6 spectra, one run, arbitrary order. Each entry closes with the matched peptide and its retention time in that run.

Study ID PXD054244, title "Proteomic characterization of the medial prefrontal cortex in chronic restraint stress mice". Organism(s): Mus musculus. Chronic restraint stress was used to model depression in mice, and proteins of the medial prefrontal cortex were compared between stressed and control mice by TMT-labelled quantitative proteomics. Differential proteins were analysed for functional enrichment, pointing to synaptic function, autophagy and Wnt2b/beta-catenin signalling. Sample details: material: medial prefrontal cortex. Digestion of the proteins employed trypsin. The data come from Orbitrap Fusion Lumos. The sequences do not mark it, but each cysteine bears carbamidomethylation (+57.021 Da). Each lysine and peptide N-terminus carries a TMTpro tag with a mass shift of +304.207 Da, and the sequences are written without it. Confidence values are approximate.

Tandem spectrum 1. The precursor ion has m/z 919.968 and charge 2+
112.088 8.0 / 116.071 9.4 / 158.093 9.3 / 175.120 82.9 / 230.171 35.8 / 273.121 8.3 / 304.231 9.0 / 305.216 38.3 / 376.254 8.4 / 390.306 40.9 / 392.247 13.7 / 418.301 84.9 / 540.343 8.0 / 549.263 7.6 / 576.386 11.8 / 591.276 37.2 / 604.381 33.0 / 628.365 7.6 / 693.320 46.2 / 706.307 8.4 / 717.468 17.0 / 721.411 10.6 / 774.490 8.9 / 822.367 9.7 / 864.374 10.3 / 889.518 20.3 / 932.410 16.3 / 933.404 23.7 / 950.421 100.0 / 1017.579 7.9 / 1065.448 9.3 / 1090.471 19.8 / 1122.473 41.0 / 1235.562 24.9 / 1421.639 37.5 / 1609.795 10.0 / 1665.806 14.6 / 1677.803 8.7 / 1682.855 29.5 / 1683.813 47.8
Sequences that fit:
* LWLGDQEGSSTADR	99%
Fragment ions: [(112.088, "imm(R-NH3)"), (158.093, "y(1)-NH3"), (175.120, "y(1)"), (273.121, "y(2)-NH3"), (305.216, "whole tag"), (390.306, "a(1)"), (418.301, "b(1)"), (549.263, "y(5)"), (576.386, "a(2)"), (604.381, "b(2)"), (693.320, "y(7)"), (717.468, "b(3)"), (774.490, "b(4)"), (822.367, "y(8)"), (889.518, "b(5)"), (932.410, "y(9)-H2O"), (933.404, "y(9)-NH3"), (950.421, "y(9)"), (1017.579, "b(6)"), (1065.448, "y(10)"), (1122.473, "y(11)"), (1235.562, "y(12)"), (1421.639, "y(13)")]
RT (min): 41.0

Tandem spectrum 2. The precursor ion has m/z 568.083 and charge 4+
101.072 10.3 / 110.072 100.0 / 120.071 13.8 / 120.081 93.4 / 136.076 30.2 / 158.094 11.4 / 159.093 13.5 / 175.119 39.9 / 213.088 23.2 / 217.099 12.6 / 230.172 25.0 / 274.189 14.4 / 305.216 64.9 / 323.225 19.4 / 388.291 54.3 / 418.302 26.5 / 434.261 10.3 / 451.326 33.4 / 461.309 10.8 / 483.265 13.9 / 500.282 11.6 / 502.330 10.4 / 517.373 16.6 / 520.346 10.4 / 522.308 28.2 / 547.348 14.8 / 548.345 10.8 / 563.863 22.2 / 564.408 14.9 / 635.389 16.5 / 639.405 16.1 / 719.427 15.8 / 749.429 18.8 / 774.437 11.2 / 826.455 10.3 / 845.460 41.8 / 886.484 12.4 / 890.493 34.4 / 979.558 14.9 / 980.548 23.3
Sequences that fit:
* ELFKQENHLALYR	99%
Fragment ions: [(101.072, "imm(Q)"), (110.072, "imm(H)"), (120.081, "imm(F)"), (136.076, "imm(Y)"), (158.094, "y(1)-NH3"), (175.119, "y(1)"), (305.216, "whole tag"), (434.261, "b(1)"), (522.308, "y(4)"), (547.348, "b(2)"), (563.863, "b(4)++"), (635.389, "y(5)"), (749.429, "b(7)++"), (886.484, "y(7)")]
RT (min): 36.1

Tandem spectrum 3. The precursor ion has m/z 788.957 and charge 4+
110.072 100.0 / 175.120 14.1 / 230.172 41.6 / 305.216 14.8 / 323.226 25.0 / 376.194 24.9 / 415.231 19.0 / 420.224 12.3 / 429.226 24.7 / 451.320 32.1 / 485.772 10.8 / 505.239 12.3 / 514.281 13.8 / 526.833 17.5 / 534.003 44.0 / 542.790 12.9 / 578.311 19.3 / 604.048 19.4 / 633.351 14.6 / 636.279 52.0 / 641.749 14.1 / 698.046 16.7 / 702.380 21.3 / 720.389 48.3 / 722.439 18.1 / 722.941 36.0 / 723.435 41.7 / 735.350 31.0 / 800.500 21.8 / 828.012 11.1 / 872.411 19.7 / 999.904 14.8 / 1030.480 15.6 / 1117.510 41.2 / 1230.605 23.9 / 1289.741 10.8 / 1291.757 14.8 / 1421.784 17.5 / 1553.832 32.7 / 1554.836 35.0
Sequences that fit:
* KSLDKDPLLLSGTHVMEGSGR	99%
Fragment ions: [(110.072, "imm(H)"), (175.120, "y(1)"), (305.216, "whole tag"), (376.194, "y(4)"), (505.239, "y(5)"), (526.833, "b(4)++"), (534.003, "b(6)+++"), (604.048, "b(8)+++"), (636.279, "y(6)"), (641.749, "b(9)+++"), (735.350, "y(7)"), (800.500, "b(6)++"), (872.411, "y(8)"), (1030.480, "y(10)"), (1117.510, "y(11)"), (1230.605, "y(12)"), (1553.832, "y(15)"), (1554.836, "y(15) isotope")]
RT (min): 36.6

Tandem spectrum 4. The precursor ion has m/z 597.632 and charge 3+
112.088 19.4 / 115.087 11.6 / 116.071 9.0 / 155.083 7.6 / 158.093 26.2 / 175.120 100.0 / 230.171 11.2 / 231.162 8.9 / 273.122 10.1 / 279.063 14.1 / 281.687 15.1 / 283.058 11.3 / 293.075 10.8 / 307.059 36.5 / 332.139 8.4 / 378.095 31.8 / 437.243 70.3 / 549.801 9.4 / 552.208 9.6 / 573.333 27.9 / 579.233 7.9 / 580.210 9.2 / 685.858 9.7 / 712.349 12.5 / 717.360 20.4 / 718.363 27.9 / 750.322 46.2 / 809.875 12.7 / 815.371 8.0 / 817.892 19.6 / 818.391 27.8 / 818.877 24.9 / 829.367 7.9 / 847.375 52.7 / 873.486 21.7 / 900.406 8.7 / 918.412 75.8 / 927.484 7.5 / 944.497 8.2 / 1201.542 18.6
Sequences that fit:
* REPADAPGGGTGMDR	99%
Fragment ions: [(112.088, "imm(R-NH3)"), (155.083, "int(PG)"), (158.093, "y(1)-NH3"), (175.120, "y(1)"), (231.162, "b(1)++"), (273.122, "y(2)-NH3"), (437.243, "b(5)++"), (549.801, "b(8)++"), (573.333, "b(2)-NH3"), (685.858, "b(12)++"), (750.322, "y(8)"), (829.367, "y(9)-H2O"), (847.375, "y(9)"), (873.486, "b(5)"), (900.406, "y(10)-H2O"), (918.412, "y(10)"), (927.484, "b(6)-NH3"), (1201.542, "y(13)")]
RT (min): 20.2

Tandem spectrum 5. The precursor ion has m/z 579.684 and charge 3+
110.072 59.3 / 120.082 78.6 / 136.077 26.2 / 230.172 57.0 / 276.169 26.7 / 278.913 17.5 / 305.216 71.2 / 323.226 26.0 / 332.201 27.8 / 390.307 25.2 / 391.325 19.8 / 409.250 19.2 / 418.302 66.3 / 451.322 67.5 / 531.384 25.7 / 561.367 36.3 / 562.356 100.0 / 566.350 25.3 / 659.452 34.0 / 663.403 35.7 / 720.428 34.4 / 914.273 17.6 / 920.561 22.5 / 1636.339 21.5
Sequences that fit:
* IIQFNPGPDK	90%
Fragment ions: [(120.082, "imm(F)"), (305.216, "whole tag"), (332.201, "y(3)++"), (390.307, "a(1)"), (409.250, "y(5)++"), (418.302, "b(1)"), (451.322, "y(1)"), (531.384, "b(2)"), (566.350, "y(2)"), (659.452, "b(3)"), (663.403, "y(3)"), (720.428, "y(4)"), (920.561, "b(5)")]
RT (min): 41.8

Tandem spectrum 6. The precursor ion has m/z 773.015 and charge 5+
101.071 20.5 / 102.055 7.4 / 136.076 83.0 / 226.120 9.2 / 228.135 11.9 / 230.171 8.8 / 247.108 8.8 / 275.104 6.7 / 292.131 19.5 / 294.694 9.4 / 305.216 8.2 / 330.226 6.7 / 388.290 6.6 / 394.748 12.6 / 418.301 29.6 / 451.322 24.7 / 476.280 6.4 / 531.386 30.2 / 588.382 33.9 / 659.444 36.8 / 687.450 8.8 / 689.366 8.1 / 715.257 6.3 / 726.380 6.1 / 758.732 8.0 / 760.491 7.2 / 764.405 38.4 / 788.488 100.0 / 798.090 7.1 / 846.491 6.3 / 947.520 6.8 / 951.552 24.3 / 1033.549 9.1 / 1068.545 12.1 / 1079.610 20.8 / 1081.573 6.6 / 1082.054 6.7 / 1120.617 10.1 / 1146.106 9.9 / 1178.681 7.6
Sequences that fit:
* ILQEYQVQYTPQGDSDDGKGNQTVHK	85%
* ILQEYQVQYTPQGDSDDGKGNTQVHK	15%
The order of two neighbouring residues is in doubt.
Fragment ions for the leading candidate: [(101.071, "imm(Q)"), (102.055, "imm(E)"), (136.076, "imm(Y)"), (226.120, "int(PQ)"), (228.135, "int(QV)"), (292.131, "int(YQ)"), (294.694, "y(2)++"), (305.216, "whole tag"), (418.301, "b(1)"), (451.322, "y(1)"), (531.386, "b(2)"), (588.382, "y(2)"), (659.444, "b(3)"), (687.450, "y(3)"), (689.366, "y(14)+++"), (760.491, "a(4)"), (764.405, "y(16)+++"), (788.488, "b(4)"), (798.090, "y(17)+++"), (846.491, "y(10)++"), (947.520, "y(12)++"), (951.552, "b(5)"), (1033.549, "y(14)++"), (1079.610, "b(6)"), (1146.106, "y(16)++"), (1178.681, "b(7)")]
RT (min): 36.6